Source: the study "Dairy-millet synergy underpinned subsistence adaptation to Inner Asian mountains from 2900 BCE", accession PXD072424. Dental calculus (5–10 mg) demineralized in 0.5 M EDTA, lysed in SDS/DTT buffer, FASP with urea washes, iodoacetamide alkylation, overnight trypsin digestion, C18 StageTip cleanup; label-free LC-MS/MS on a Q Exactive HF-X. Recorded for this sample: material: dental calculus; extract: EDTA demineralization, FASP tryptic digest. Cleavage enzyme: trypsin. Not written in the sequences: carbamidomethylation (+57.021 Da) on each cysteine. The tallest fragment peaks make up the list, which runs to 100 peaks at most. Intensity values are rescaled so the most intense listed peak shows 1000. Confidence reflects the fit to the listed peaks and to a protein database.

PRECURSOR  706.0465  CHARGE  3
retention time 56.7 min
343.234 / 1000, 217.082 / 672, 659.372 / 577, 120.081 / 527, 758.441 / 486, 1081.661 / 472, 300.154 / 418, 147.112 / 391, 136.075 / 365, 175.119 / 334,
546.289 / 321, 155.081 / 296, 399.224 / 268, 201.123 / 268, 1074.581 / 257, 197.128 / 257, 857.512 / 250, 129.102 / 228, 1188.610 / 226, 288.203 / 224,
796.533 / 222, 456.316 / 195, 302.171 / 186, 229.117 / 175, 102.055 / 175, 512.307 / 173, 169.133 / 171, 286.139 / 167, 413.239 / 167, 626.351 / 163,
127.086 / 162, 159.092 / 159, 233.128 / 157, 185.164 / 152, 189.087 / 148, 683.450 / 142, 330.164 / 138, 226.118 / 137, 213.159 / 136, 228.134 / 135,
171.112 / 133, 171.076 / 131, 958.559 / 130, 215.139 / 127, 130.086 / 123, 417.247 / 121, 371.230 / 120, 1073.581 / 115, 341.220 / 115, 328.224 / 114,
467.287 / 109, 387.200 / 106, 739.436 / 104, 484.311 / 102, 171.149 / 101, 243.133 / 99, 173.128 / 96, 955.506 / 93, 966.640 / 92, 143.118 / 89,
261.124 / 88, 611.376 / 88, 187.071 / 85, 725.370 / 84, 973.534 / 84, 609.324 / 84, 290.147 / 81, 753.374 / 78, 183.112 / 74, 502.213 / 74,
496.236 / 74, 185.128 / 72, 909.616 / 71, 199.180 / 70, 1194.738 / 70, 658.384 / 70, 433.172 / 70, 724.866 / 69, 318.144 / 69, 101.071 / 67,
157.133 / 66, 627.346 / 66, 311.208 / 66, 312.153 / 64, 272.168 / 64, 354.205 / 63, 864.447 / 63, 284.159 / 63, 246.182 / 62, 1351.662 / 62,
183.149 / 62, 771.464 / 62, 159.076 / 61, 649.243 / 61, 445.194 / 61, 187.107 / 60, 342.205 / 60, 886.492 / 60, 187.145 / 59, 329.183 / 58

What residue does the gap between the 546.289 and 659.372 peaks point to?
Gap 113.083: leucine or isoleucine (L/I), residue mass 113.084.

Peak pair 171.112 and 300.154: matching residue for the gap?
Observed 129.042, residue mass 129.043, matched to glutamate (E).

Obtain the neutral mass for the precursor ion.
2115.118 Da, where the mass equals 3 times (m/z − 1.00728).

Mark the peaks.
175.119 y1+ +R | 288.203 y2+ +L | 417.247 y3+ +E | 546.289 y4+ +E | 659.372 y5+ +L | 758.441 y6+ +V | 857.512 y7+ +V | 958.559 y8+ +T | 1073.581 y9+ +N[+0.9840] | 1188.610 y10+ +D | 1351.662 y11+ +Y | 724.866 y12++ +P | 753.374 y13++ +G | 171.112 b2+ +LG | 300.154 b3+ +E | 413.239 b4+ +L | 512.307 b5+ +V | 611.376 b6+ +V | 143.118 a2+ | 484.311 a5+ | 318.144 int(GPY) | 342.205 int(ELV) | 399.224 int(GELV) | 433.172 int(GPYD) | 102.055 Imm-E | 136.075 Imm-Y | 725.370 y12++ 13C

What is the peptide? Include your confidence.
LGELVVGPYDN[+0.9840]TVVLEELR (99%)

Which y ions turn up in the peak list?
y1, y2, y3, y4, y5, y6, y7, y8, y9, y10, y11, y12 and y13.

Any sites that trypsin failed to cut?
None were missed.

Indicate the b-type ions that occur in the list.
b2, b3, b4, b5 and b6.

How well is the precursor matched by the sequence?
The calculated value is m/z 706.0439, and the resulting error is +3.6 ppm.